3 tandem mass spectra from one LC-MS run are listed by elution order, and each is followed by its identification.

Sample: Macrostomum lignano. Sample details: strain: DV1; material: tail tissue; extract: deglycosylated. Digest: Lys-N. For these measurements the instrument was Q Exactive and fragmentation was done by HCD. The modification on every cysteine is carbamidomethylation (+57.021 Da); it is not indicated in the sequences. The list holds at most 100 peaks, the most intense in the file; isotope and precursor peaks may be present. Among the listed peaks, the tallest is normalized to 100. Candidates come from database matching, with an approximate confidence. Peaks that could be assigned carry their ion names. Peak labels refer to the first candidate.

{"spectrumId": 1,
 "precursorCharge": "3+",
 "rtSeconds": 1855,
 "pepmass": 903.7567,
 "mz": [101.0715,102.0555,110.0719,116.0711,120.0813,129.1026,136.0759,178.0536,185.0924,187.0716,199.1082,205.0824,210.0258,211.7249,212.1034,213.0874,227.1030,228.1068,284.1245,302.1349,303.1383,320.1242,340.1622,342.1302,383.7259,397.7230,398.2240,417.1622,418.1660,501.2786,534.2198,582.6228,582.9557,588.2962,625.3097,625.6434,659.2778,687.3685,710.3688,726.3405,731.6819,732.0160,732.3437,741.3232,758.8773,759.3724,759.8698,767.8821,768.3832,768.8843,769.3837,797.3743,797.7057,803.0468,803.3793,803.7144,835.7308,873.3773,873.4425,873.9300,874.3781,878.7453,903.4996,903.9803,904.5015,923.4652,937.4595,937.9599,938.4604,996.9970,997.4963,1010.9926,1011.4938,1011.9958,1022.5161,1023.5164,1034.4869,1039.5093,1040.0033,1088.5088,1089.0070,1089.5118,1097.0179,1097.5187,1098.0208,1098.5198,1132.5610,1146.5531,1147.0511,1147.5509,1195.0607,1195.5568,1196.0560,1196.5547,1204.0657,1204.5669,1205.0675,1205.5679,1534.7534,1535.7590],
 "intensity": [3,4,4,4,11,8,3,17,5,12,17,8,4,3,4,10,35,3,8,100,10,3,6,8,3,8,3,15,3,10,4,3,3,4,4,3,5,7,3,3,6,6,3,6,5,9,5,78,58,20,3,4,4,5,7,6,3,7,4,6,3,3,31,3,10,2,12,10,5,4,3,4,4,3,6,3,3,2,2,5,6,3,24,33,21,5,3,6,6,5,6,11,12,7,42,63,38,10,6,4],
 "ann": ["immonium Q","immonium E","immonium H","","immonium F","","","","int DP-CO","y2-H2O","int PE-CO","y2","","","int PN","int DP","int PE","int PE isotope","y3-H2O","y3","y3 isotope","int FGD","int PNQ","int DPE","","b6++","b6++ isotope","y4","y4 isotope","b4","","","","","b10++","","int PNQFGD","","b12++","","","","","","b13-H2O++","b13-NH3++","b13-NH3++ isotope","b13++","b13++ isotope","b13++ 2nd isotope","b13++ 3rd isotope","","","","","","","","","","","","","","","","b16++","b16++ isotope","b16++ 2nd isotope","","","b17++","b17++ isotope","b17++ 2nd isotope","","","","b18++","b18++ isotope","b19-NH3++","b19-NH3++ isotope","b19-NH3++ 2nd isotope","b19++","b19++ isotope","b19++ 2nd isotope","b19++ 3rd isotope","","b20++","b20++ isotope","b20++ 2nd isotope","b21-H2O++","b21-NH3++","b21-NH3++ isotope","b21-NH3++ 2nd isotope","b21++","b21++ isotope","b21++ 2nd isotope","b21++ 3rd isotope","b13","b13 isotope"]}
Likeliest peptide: KRTDRHPPCTLGDPNQFGDVDPEG with an M+1 precursor, probability 99%
Observed mass: 2708.248 Da (M+1 peak)
Stretches of unproven order: K1-D4, R5-H6, P7-T10, L11-G12, P14-Q16, E23-G24

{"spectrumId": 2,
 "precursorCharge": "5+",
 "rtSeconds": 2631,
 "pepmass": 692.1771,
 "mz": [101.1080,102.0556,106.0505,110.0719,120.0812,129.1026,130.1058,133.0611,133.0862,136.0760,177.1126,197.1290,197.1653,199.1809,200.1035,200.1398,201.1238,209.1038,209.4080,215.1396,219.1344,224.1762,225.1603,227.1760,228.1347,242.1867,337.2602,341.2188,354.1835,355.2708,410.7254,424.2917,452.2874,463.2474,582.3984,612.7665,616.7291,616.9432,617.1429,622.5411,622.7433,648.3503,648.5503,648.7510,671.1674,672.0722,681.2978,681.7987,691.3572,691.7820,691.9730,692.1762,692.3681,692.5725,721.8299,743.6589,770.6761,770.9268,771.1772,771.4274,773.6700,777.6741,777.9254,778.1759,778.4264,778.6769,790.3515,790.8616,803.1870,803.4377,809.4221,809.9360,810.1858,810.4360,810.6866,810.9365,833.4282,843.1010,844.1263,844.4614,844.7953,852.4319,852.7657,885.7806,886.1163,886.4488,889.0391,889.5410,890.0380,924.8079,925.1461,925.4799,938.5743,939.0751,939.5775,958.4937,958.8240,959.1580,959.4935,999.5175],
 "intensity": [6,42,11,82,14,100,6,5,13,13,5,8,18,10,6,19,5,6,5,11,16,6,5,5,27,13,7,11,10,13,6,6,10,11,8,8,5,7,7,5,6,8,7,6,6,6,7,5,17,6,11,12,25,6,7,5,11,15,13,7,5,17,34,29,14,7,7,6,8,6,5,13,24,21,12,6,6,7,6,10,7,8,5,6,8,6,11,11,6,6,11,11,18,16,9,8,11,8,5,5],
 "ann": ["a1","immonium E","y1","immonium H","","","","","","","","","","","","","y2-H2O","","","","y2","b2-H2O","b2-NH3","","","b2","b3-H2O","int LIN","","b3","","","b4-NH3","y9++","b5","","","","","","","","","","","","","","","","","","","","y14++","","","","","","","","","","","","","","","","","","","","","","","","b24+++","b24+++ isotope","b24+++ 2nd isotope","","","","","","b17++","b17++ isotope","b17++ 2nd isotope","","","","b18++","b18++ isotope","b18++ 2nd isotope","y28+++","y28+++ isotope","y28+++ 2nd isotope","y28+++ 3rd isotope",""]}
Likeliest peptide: KLINLTGPNSIIGRSLVVHADTDDLGRGGHELS with an M+2 precursor, probability 90%
Observed mass: 3455.849 Da (M+2 peak)
Stretches of unproven order: K1-L2, N4-L5, T6-V17, A20-D24, L25-E31

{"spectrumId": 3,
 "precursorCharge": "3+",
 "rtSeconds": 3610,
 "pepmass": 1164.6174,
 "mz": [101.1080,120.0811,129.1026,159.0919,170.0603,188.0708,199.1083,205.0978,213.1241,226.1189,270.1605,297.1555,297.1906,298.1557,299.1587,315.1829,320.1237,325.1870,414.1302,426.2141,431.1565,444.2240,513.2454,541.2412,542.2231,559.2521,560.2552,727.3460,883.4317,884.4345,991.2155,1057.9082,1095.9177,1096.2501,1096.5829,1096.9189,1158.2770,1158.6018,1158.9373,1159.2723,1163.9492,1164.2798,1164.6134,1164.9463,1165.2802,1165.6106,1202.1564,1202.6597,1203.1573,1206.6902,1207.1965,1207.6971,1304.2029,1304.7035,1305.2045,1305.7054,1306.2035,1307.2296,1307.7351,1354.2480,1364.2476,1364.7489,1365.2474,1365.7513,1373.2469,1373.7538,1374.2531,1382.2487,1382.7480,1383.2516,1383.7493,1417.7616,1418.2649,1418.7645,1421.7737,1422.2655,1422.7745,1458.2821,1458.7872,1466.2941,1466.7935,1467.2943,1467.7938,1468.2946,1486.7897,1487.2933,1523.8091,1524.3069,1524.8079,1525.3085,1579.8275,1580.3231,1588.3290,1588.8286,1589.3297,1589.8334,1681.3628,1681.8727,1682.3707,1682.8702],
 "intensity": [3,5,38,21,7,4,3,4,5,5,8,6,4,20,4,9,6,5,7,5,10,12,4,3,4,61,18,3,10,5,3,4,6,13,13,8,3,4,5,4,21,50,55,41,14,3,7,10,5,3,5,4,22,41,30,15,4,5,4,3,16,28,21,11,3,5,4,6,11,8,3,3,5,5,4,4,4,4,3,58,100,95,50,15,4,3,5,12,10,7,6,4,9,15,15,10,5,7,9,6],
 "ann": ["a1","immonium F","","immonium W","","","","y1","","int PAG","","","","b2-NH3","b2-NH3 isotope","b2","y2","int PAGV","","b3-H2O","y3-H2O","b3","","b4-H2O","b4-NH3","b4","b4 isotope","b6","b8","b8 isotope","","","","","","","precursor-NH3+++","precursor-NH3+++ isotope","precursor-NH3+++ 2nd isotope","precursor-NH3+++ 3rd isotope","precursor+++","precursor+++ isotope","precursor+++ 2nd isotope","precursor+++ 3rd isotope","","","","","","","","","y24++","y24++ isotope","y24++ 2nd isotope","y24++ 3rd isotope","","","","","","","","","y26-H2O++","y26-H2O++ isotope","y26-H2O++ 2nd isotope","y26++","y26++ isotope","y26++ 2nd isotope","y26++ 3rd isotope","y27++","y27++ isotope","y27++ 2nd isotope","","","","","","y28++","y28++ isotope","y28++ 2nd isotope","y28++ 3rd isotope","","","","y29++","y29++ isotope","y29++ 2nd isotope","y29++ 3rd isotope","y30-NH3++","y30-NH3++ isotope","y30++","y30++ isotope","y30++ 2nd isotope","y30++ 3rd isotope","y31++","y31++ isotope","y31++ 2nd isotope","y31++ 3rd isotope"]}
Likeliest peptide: KWEDPAGVPISGIIFGGRRPEGVPLVIEAEDW with an M+2 precursor, probability 90%
Observed mass: 3490.830 Da (M+2 peak)
Stretches of unproven order: G7-V8, P9-E30